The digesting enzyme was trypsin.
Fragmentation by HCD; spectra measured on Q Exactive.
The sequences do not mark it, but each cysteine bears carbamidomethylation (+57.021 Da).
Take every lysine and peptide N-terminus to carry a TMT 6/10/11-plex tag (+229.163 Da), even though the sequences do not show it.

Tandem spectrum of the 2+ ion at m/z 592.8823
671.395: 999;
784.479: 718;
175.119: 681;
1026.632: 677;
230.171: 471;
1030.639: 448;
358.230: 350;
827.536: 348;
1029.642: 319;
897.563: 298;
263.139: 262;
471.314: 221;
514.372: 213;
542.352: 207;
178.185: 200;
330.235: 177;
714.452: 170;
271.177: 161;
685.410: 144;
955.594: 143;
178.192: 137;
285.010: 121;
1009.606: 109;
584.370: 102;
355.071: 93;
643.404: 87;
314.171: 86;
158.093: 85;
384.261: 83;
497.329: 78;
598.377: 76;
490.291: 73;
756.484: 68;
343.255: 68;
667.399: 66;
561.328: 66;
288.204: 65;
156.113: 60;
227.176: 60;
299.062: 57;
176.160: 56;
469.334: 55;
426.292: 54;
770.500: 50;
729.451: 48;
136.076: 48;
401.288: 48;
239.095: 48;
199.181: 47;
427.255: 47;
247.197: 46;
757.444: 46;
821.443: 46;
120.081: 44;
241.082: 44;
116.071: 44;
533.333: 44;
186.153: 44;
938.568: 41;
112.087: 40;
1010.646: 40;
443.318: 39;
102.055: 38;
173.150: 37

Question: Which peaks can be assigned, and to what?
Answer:
- 175.119: y1 +R
- 288.204: y2 +L
- 401.288: y3 +L
- 514.372: y4 +I
- 714.452: y6 +AE
- 827.536: y7 +L
- 358.230: b1 +Q
- 471.314: b2 +L
- 542.352: b3 +A
- 671.395: b4 +E
- 784.479: b5 +I
- 897.563: b6 +L
- 1010.646: b7 +L
- 158.093: y1-NH3
- 271.177: y2-NH3
- 384.261: y3-NH3
- 330.235: a1
- 443.318: a2
- 643.404: a4
- 756.484: a5
- 584.370: p-NH3^2+
- 199.181: IL-CO internal
- 227.176: IL internal
- 314.171: LAE internal
- 427.255: LAEI internal
- 102.055: imm. E
- 112.087: imm. R-NH3
- 230.171: intact tag

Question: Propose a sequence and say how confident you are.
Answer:
- QLAEILLR, probability 0.99

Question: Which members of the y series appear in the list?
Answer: y1, y2, y3, y4, y6 and y7.